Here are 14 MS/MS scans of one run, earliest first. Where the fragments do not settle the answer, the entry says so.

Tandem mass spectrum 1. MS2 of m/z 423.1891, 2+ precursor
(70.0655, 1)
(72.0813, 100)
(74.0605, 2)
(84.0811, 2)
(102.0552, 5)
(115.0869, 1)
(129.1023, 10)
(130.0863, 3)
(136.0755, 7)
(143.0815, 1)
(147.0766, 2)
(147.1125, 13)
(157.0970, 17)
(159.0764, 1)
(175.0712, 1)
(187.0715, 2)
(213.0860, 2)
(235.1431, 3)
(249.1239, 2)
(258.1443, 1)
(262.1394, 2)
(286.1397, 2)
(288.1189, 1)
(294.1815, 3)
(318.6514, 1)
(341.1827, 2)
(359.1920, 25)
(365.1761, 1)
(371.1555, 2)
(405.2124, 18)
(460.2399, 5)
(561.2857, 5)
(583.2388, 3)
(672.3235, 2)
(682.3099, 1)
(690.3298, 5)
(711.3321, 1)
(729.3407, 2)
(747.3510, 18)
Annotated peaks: 147.1125 (y1), 583.2388 (y5), 682.3099 (y6), 129.1023 (y1-18), 130.0863 (y1-17), 235.1431 (a2), 159.0764 (int SA), 72.0813 (V immonium), 84.0811 (K-17 immonium), 136.0755 (Y immonium)
Best match: YVDM(diox)SAK (prob. 0.60) / another sequence or form (prob. 0.40)

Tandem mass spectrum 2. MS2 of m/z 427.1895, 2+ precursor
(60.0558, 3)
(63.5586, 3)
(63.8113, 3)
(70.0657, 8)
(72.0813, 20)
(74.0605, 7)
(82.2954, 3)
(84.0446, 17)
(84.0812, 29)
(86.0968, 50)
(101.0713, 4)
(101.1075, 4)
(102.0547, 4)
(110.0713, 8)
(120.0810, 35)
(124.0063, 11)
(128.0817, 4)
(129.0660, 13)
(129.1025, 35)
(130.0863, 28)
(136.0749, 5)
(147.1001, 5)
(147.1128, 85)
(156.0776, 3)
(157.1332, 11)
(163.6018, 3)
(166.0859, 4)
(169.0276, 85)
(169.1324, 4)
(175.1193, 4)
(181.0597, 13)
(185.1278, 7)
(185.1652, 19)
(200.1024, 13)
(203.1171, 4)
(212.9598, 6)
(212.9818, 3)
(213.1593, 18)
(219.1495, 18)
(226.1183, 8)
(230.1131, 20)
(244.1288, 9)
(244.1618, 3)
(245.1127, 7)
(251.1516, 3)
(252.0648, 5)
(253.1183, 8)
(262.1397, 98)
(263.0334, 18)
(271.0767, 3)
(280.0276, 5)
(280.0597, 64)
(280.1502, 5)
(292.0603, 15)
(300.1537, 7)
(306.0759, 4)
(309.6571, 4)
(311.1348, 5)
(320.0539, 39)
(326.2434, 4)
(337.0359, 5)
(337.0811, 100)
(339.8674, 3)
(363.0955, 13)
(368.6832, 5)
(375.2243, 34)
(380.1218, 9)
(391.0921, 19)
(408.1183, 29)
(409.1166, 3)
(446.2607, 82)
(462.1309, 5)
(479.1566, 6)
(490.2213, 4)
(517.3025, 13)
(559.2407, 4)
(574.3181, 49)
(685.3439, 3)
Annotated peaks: 147.1128 (y1), 262.1397 (y2), 375.2243 (y3), 446.2607 (y4), 517.3025 (y5), 574.3181 (y6), 280.0597 (b2), 337.0811 (b3), 408.1183 (b4), 479.1566 (b5), 129.1025 (y1-18), 130.0863 (y1-17), 244.1288 (y2-18), 245.1127 (y2-17), 263.0334 (b2-17), 320.0539 (b3-17), 391.0921 (b4-17), 462.1309 (b5-17), 124.0063 (a1), 252.0648 (a2), 380.1218 (a4), 129.0660 (int GA), 157.1332 (int AL-28), 185.1278 (int AL), 200.1024 (int GAA), 300.1537 (int ALD), 84.0446 (Q-17 immonium), 84.0812 (K-17 immonium), 86.0968 (L/I immonium), 101.0713 (Q immonium), 101.1075 (K immonium)
Best match: C(triox)QGAALDK (prob. 0.90)

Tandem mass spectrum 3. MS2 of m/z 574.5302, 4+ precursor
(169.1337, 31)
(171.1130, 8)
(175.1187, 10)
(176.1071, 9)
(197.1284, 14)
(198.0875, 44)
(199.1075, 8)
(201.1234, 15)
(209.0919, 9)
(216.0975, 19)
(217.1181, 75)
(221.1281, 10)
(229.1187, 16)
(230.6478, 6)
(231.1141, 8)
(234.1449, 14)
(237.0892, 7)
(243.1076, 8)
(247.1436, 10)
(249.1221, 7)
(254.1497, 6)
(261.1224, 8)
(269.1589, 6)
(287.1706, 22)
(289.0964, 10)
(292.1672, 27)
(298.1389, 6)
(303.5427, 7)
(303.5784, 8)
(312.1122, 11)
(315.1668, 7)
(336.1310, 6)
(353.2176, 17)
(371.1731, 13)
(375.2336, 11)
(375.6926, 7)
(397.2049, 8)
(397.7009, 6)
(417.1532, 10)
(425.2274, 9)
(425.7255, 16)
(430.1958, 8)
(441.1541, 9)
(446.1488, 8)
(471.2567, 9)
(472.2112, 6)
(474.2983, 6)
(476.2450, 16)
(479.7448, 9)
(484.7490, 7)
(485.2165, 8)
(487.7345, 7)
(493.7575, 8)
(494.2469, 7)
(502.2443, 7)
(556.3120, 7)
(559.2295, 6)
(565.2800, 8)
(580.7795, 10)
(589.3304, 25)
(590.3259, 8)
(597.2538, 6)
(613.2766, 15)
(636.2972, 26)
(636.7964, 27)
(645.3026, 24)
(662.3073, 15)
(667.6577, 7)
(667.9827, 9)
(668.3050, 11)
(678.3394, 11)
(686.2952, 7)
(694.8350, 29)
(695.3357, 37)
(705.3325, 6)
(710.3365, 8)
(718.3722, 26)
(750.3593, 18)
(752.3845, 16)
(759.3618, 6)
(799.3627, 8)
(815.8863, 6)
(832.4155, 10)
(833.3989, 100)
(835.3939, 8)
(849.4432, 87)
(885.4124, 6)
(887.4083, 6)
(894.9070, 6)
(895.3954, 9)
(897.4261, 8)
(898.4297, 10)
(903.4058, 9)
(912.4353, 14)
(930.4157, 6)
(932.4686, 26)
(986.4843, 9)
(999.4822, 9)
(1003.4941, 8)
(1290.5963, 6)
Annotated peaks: 234.1449 (y2), 476.2450 (y4), 589.3304 (y5), 752.3845 (y6), 849.4432 (y7), 425.2274 (y7^2), 493.7575 (y8^2), 580.7795 (y9^2), 645.3026 (y10^2), 694.8350 (y11^2), 815.8863 (y13^2), 667.6577 (y16^3), 710.3365 (y17^3), 292.1672 (b2), 1003.4941 (b8), 217.1181 (y2-17), 832.4155 (y7-17), 484.7490 (y8-18^2), 636.2972 (y10-18^2), 636.7964 (y10-17^2), 750.3593 (y12-17^2), 471.2567 (b4-17), 759.3618 (b6-17), 887.4083 (b7-17), 986.4843 (b8-17), 371.1731 (int PVC(pam)), 417.1532 (int C(pam)NQ), 441.1541 (int EC(pam)H), 485.2165 (int PVC(pam)N), 613.2766 (int PVC(pam)NQ), 425.7255 (y7^2+i), 695.3357 (y11^2+i)
Best match: YKPVC(pam)NQVEC(pam)HPYLNQSK at M+3 (prob. 0.99)

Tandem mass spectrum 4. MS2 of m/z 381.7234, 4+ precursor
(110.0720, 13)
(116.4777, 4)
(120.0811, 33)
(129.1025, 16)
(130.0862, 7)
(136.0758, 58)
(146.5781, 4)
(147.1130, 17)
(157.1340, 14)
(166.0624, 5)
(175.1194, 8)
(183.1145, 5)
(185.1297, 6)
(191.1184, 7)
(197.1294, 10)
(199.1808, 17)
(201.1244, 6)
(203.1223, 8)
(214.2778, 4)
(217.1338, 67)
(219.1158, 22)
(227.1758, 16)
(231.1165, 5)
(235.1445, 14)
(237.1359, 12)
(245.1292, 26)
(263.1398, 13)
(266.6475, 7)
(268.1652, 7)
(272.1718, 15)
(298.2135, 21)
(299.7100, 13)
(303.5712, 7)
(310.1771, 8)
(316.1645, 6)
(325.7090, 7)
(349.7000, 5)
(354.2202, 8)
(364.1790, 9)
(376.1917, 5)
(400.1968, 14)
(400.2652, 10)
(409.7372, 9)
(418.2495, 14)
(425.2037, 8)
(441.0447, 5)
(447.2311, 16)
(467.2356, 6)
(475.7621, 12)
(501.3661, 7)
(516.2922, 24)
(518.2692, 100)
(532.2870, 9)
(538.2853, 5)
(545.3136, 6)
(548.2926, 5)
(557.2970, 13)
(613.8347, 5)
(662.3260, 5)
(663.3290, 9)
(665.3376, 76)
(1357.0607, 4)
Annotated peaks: 175.1194 (y1), 272.1718 (y2), 400.2652 (y3), 325.7090 (y5^2), 354.2202 (y6^2), 418.2495 (y7^2), 475.7621 (y8^2), 557.2970 (y9^2), 613.8347 (y10^2), 227.1758 (b2), 298.2135 (b3), 409.7372 (y7-17^2), 199.1808 (a2), 110.0720 (H immonium), 136.0758 (Y immonium)
Best match: LLALYN(deam)QGHIKPR (prob. 0.98)

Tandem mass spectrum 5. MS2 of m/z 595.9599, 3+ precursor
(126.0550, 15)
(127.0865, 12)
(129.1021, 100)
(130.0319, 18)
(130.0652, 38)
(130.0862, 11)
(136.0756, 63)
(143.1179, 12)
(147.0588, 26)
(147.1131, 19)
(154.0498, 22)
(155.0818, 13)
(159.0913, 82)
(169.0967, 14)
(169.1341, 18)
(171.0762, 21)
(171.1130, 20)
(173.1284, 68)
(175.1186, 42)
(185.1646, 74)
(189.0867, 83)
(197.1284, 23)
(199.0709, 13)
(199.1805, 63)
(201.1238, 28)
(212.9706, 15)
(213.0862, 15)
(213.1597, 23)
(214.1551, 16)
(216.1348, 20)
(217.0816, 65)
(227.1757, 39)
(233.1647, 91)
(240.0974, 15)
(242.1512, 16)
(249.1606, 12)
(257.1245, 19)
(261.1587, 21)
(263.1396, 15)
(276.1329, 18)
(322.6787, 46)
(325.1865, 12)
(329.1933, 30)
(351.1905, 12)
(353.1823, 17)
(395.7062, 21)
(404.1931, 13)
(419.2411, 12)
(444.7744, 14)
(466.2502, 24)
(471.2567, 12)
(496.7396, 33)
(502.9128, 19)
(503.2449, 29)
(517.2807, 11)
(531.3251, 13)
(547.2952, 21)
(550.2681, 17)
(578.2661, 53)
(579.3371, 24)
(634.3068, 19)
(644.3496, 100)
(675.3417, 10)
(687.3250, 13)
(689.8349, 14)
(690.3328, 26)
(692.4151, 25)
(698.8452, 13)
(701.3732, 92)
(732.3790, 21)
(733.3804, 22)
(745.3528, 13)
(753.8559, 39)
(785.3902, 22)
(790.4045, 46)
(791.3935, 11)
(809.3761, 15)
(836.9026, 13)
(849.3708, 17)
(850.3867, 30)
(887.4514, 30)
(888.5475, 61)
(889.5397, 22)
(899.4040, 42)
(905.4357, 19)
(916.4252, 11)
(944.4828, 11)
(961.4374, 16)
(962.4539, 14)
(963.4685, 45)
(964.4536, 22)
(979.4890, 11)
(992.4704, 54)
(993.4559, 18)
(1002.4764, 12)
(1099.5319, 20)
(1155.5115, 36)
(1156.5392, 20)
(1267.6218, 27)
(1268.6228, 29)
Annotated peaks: 263.1396 (y2), 419.2411 (y3), 547.2952 (y4), 644.3496 (y5), 322.6787 (y5^2), 701.3732 (y6), 351.1905 (y6^2), 887.4514 (y7), 1002.4764 (y8), 1099.5319 (y9), 550.2681 (y9^2), 1267.6218 (y11), 634.3068 (y11^2), 785.3902 (y14^2), 217.0816 (b2), 687.3250 (b7), 899.4040 (b9), 199.0709 (b2-18), 753.8559 (b14-17^2), 189.0867 (a2), 159.0913 (W immonium), 1268.6228 (y11+i)
Best match: SESSKPAPDWGPQRPF (prob. 0.99)

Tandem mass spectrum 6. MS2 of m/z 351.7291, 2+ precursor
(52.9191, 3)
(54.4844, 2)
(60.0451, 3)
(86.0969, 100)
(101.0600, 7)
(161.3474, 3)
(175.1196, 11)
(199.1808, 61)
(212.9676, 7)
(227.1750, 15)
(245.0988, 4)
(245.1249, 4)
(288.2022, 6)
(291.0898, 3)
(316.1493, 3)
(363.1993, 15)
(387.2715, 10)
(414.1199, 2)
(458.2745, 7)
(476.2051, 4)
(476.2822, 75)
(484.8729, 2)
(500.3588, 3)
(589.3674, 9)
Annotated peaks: none
Best match: no confident match

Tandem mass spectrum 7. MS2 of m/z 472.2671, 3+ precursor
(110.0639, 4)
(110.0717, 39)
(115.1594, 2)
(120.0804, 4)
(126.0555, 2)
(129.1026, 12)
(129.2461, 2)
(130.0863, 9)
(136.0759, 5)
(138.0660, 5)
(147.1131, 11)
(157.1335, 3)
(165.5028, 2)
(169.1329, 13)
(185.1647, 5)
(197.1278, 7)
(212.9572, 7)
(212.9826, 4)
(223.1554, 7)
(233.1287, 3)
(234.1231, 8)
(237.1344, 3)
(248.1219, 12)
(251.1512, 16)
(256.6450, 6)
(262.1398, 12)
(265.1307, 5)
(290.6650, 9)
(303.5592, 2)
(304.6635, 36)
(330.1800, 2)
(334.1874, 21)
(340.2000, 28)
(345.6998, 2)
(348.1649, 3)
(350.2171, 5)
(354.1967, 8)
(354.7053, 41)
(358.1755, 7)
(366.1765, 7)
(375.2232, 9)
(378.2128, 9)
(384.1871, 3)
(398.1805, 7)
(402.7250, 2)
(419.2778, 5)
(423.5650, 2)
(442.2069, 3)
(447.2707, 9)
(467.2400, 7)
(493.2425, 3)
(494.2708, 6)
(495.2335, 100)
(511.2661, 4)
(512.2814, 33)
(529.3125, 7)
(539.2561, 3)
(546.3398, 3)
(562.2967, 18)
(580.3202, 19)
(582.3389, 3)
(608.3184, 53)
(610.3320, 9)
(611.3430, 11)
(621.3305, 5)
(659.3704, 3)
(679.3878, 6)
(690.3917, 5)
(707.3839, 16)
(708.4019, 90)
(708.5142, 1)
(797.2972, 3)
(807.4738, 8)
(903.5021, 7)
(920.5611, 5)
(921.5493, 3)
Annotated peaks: 147.1131 (y1), 262.1398 (y2), 375.2232 (y3), 512.2814 (y4), 256.6450 (y4^2), 611.3430 (y5), 708.4019 (y6), 354.7053 (y6^2), 807.4738 (y7), 920.5611 (y8), 529.3125 (y9^2), 659.3704 (y11^2), 358.1755 (b3), 495.2335 (b4), 248.1219 (b4^2), 608.3184 (b5), 304.6635 (b5^2), 707.3839 (b6), 354.1967 (b6^2), 402.7250 (b7^2), 903.5021 (b8), 129.1026 (y1-18), 130.0863 (y1-17), 494.2708 (y4-18), 690.3917 (y6-18), 345.6998 (y6-18^2), 330.1800 (a3), 467.2400 (a4), 580.3202 (a5), 679.3878 (a6), 169.1329 (int VP-28), 197.1278 (int VP), 223.1554 (int HL-28), 237.1344 (int VH), 251.1512 (int HL), 334.1874 (int PVH), 350.2171 (int HLV), 366.1765 (int HLD), 398.1805 (int PYH), 447.2707 (int HLVP), 511.2661 (int PYHL), 562.2967 (int PVHLD), 610.3320 (int PYHLV), 110.0717 (H immonium), 136.0759 (Y immonium)
Best match: PPYHLVPVHLDK (prob. 0.99)

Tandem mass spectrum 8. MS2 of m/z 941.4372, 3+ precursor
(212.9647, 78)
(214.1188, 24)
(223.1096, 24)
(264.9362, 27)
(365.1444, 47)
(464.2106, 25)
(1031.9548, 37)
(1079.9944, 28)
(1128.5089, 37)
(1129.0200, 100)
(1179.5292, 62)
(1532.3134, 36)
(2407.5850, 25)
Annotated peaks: 1079.9944 (y17^2), 1128.5089 (y18^2), 365.1444 (b3), 464.2106 (b4), 223.1096 (a2), 1129.0200 (y18^2+i)
Best match: SYNVTPPPIEESHPYYHEIYNDR at M+2 (prob. 0.55) / another sequence or form (prob. 0.45)

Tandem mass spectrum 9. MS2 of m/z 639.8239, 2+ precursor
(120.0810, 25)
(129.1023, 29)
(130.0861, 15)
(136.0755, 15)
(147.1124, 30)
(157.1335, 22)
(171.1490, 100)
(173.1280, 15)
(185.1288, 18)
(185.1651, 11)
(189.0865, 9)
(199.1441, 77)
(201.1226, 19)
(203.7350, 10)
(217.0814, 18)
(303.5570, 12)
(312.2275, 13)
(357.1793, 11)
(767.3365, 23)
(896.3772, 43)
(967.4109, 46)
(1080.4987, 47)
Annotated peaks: 147.1124 (y1), 767.3365 (y5), 896.3772 (y6), 967.4109 (y7), 1080.4987 (y8), 199.1441 (b2), 312.2275 (b3), 129.1023 (y1-18), 130.0861 (y1-17), 171.1490 (a2), 157.1335 (int LA-28), 185.1288 (int LA)
Best match: VVLAEDC(pam)W(diox)LK (prob. 0.85) / another sequence or form (prob. 0.15)

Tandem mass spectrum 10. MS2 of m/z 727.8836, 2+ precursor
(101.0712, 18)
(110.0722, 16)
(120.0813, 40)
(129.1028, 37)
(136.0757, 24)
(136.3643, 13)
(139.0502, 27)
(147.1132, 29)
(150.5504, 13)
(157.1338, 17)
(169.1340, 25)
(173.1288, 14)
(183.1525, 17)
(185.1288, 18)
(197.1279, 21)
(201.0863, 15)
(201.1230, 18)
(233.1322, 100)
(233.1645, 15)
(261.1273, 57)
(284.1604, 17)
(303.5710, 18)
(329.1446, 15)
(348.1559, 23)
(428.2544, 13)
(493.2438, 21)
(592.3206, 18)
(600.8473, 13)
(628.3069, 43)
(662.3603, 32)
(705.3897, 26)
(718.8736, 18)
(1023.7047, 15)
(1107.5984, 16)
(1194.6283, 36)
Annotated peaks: 147.1132 (y1), 493.2438 (y3), 592.3206 (y4), 705.3897 (y5), 1107.5984 (y9), 1194.6283 (y10), 261.1273 (b2), 348.1559 (b3), 129.1028 (y1-18), 197.1279 (b2-64), 284.1604 (b3-64), 233.1322 (a2), 718.8736 (p-18^2), 173.1288 (int LS-28), 201.1230 (int LS), 101.0712 (Q immonium)
Best match: M(ox)LSSTTILVQW(diox)K (prob. 0.85) / another sequence or form (prob. 0.15)

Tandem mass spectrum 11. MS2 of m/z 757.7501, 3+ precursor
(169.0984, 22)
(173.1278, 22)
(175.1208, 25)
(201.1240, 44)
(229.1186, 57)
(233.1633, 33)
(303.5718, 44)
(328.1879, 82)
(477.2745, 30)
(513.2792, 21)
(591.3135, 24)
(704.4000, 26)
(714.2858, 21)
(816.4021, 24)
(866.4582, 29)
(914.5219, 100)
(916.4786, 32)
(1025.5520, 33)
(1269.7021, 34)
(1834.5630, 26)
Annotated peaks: 477.2745 (y4), 591.3135 (y5), 704.4000 (y6), 914.5219 (y8), 1269.7021 (y12), 866.4582 (y16^2), 229.1186 (b2), 328.1879 (b3), 1025.5520 (y9-17), 513.2792 (y9-17^2), 201.1240 (a2)
Best match: LDVLVNNAYAGVQPILNN(deam)SKK (prob. 0.55) / LDVLVNNAYAGVQPILN(deam)NSKK (prob. 0.30) / another sequence or form (prob. 0.15)
The site of the modification is ambiguous.

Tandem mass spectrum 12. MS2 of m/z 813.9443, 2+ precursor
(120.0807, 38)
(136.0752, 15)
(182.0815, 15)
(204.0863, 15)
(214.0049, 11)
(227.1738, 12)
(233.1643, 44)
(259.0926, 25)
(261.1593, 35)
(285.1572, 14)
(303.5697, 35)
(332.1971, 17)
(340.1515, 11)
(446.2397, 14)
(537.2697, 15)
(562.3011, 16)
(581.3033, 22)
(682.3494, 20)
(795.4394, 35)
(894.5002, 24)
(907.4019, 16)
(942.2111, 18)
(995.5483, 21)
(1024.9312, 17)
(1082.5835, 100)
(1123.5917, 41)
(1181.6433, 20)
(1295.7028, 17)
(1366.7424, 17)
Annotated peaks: 581.3033 (y4), 682.3494 (y5), 795.4394 (y6), 894.5002 (y7), 995.5483 (y8), 1082.5835 (y9), 1181.6433 (y10), 1295.7028 (y11), 1366.7424 (y12), 261.1593 (b2), 332.1971 (b3), 446.2397 (b4), 233.1643 (a2), 285.1572 (int ANV), 120.0807 (F immonium), 136.0752 (Y immonium)
Best match: FLANVSTVLTSK(fo)YR (prob. 0.80) / FLANVSTVLTS(fo)KYR (prob. 0.10)
The site of the modification is ambiguous.

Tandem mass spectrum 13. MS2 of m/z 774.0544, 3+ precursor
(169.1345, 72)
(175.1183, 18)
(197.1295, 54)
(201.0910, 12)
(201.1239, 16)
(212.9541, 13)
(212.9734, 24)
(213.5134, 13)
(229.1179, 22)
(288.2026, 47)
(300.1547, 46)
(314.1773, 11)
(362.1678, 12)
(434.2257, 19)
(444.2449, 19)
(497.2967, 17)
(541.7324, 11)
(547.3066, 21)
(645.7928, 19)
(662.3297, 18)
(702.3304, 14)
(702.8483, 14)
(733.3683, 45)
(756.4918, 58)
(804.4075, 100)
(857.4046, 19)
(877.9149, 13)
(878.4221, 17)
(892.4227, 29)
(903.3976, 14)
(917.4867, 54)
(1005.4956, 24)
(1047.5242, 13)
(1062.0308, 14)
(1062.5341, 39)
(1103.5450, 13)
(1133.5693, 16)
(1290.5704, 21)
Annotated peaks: 434.2257 (y4), 547.3066 (y5), 662.3297 (y6), 733.3683 (y7), 804.4075 (y8), 917.4867 (y9), 857.4046 (b8), 1290.5704 (b12), 645.7928 (b12^2), 702.3304 (b13^2), 878.4221 (b17-18^2), 300.1547 (int ADL)
Best match: VSAEGHLYN(deam)GFNLIAADLSAEK (prob. 0.75) / VSAEGHLYNGFN(deam)LIAADLSAEK (prob. 0.10)

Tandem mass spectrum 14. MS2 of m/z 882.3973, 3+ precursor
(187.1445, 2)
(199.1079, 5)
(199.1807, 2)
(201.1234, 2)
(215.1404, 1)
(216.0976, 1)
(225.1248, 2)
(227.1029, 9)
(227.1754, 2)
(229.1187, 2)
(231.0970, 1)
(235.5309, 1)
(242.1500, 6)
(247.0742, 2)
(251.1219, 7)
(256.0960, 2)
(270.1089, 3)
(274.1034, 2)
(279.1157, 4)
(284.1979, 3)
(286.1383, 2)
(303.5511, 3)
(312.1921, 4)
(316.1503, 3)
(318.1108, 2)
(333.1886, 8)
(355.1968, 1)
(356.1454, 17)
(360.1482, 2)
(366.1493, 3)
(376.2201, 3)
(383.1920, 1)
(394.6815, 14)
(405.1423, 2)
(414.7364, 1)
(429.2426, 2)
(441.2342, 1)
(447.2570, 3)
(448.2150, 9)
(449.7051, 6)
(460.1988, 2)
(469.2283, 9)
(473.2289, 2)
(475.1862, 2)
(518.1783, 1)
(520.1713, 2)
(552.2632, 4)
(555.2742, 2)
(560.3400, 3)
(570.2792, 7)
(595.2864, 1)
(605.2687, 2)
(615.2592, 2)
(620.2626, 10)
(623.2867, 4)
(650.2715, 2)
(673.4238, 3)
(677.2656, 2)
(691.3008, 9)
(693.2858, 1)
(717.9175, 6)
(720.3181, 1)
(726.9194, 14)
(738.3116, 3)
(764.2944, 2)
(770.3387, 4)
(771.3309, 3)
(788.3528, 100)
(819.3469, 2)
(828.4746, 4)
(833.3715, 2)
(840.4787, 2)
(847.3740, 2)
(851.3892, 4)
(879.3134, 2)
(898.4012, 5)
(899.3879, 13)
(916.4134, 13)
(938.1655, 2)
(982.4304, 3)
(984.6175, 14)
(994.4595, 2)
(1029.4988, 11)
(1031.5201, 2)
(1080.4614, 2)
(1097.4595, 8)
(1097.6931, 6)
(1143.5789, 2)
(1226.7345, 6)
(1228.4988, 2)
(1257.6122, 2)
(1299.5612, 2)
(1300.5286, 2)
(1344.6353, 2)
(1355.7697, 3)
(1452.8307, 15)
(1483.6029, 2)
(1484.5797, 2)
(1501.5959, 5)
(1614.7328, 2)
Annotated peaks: 333.1886 (y3), 448.2150 (y4), 620.2626 (y6), 691.3008 (y7), 788.3528 (y8), 394.6815 (y8^2), 916.4134 (y9), 1029.4988 (y10), 1257.6122 (y12), 1344.6353 (y13), 279.1157 (b2), 366.1493 (b3), 623.2867 (b6), 738.3116 (b7), 851.3892 (b8), 982.4304 (b9), 1097.4595 (b10), 1228.4988 (b11), 1299.5612 (b12), 1501.5959 (b14), 216.0976 (y4-17^2), 770.3387 (y8-18), 771.3309 (y8-17), 898.4012 (y9-18), 899.3879 (y9-17), 449.7051 (y9-18^2), 605.2687 (b6-18), 833.3715 (b8-18), 1483.6029 (b14-18), 251.1219 (a2), 595.2864 (a6), 199.1807 (int LL-28), 201.1234 (int ID-28), 227.1754 (int LL), 229.1187 (int ID), 242.1500 (int LQ), 247.0742 (int MD), 274.1034 (int ASD), 286.1383 (int GID), 316.1503 (int SDL), 318.1108 (int DMA), 405.1423 (int DMAS), 475.1862 (int DLMD)
Best match: MFSSGIDLMDMASDLLQPAGDDSAR at M+2 (prob. 0.99)

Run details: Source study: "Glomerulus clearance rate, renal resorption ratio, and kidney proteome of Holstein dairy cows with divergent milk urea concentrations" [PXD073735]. The sample originates from Bos taurus. Experimental condition: strain: German Holstein; material: kidney cortex and medulla; medium: total mixed ration, 15% crude protein. The peptides result from digestion with trypsin. The data come from Q Exactive HF.